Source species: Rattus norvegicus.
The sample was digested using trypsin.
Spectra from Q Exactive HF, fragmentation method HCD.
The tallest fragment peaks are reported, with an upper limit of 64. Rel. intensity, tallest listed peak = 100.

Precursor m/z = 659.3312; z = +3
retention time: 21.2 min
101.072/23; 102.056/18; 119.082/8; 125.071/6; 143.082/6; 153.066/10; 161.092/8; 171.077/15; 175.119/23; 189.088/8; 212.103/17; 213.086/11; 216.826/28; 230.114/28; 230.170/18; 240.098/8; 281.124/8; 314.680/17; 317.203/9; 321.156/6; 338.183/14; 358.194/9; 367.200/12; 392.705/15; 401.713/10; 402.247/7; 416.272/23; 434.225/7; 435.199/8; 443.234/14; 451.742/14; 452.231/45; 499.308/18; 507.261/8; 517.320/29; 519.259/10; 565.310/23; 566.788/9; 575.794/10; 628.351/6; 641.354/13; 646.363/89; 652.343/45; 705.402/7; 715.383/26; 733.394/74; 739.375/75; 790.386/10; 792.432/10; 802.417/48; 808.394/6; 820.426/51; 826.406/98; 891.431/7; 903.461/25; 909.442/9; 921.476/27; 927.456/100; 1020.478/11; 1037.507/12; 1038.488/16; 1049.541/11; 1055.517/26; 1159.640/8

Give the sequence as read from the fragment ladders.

Neutral precursor mass: 1974.972 Da, from m/z 659.3312 at charge 3+.

Start at 19.018 (water plus a proton) and follow the y series from the C-terminus:
y1 175.119: +156.101 = R
y2 338.183: +163.064 = Y
y3 452.231: +114.048 = N
y4 565.310: +113.079 = L/I
y5 652.343: +87.033 = S
y6 739.375: +87.032 = S
y7 826.406: +87.031 = S
y8 927.456: +101.050 = T
y9 1055.517: +128.061 = Q
Intact peptide (MH+) less the final y ion: 920.46 = a stretch of undetermined residues

b series | from N-terminus | start H+ (1.007):
b1 317.203: +316.196 = S with the terminal +229.16
b2 416.272: +99.069 = V
b3 517.320: +101.048 = T
b4 646.363: +129.043 = E
b5 733.394: +87.031 = S
b6 820.426: +87.032 = S
b7 921.476: +101.050 = T
b8 1049.541: +128.065 = Q

The matching peptide is (tmt)-SVTESSTQTSSSINYR; 1974.970 Da is its calculated mass. The ladders do not distinguish L from I.

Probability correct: 99%
Matched peaks:
  927.456 y8
  826.406 y7
  646.363 b4
  739.375 y6
  733.394 b5
  820.426 b6
  802.417 b6-H2O
  452.231 y3
  652.343 y5
  517.320 b3
  230.114 int(TQ)
  921.476 b7
  1055.517 y9
  715.383 b5-H2O
  903.461 b7-H2O
  565.310 y4
  175.119 y1
  416.272 b2
  101.072 immonium Q
  230.170 whole tag
  102.056 immonium E
  499.308 b3-H2O
  212.103 int(TQ-H2O)
  1038.488 y9-NH3
  171.077 int(ST-H2O)
  338.183 y2
  1037.507 y9-H2O
  1049.541 b8
  519.259 y9-H2O 2+
  792.432 a6
  317.203 b1
  909.442 y8-H2O
  189.088 int(ST)
  161.092 int(ST-CO)
  435.199 y3-NH3
  705.402 a5
  321.156 y2-NH3
  628.351 b4-H2O
  808.394 y7-H2O